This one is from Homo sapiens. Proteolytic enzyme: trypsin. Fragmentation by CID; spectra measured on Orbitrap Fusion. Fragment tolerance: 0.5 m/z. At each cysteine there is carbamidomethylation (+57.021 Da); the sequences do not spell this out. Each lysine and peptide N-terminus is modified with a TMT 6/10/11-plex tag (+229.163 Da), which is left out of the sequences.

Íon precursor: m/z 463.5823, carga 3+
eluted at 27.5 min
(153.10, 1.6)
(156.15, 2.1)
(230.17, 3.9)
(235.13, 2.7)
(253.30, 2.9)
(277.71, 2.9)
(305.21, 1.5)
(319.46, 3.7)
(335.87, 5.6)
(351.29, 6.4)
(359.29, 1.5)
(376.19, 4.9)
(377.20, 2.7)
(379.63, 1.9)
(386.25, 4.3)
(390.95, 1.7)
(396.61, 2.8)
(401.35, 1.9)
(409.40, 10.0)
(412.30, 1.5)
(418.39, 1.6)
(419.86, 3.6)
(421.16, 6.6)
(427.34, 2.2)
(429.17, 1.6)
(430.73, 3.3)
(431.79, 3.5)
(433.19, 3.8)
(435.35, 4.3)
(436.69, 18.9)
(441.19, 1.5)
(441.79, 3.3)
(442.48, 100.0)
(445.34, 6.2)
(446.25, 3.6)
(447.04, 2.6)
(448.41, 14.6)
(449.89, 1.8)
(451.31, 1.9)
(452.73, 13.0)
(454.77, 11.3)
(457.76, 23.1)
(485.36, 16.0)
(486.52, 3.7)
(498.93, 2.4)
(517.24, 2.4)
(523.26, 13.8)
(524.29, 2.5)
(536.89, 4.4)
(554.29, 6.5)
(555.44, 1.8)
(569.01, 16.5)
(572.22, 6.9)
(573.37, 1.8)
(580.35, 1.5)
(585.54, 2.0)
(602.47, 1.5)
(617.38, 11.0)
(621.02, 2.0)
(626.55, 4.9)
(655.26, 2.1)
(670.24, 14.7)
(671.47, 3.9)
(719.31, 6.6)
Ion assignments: 156.15 = y1 +H, 523.26 = y4 +NRP, 670.24 = y5 +F, 452.73 = y7(2+) +SM[Oxidation], 386.25 = b2 +VG, 485.36 = b3 +V, 572.22 = b4 +S, 719.31 = b5 +M[Oxidation], 569.01 = b8(2+) +FNR, 617.38 = b9(2+) +P, 554.29 = b4-H2O, 409.40 = y6(2+) or y3, 457.76 = precursor-H2O(3+), 486.52 = b3+i, 524.29 = y4+i, 555.44 = b4-H2O+i, 573.37 = b4+i
Peptide call: VGVSM[Oxidation]FNRPH
ID confidence: 0.99
Other possibilities: n/a
Precursor error: +1.2 ppm; Matched intensity: 36%; Bond coverage: 7 of 9; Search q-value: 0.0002; Protein: Transmembrane protein 14C (TMEM14C, Q9P0S9); Organism: Homo sapiens; Measured neutral mass: 1387.725 Da; Order taken from the database: V1-G2, N7-R8